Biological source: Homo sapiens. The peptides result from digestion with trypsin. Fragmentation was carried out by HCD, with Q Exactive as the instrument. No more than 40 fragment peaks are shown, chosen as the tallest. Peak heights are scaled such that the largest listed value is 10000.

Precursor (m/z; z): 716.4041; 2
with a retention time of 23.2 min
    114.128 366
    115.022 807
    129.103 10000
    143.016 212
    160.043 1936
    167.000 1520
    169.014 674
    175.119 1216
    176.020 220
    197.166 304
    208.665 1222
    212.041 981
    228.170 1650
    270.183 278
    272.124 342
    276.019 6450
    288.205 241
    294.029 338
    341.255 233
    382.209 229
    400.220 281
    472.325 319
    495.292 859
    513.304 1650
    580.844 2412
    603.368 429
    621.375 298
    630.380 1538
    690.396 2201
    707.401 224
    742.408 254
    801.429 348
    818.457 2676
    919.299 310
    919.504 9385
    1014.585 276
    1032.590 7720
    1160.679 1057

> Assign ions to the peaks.
919.504 y8; 1032.590 y9; 818.457 y7; 580.844 y10++; 690.396 y6; 228.170 internal VK; 513.304 b5; 630.380 y11++; 175.119 y1; 1160.679 y10; 495.292 b5-H2O; 603.368 y5; 801.429 y7-NH3; 272.124 b3; 472.325 y4; 621.375 y11-H2O++; 400.220 b4; 1014.585 y9-H2O; 742.408 b7; 288.205 y2; 341.255 internal VKL; 382.209 b4-H2O; 707.401 parent-H2O++

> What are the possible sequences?
GDVKLTQSMAIIR (firm, 99%)

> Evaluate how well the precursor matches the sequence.
The computed m/z is 716.4030; the error is therefore +1.5 ppm.

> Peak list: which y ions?
y1, y2, y4, y5, y6, y7, y8, y9, y10 and y11.

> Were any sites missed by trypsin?
missed=1; after K4.

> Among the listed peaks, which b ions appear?
b3, b4, b5 and b7.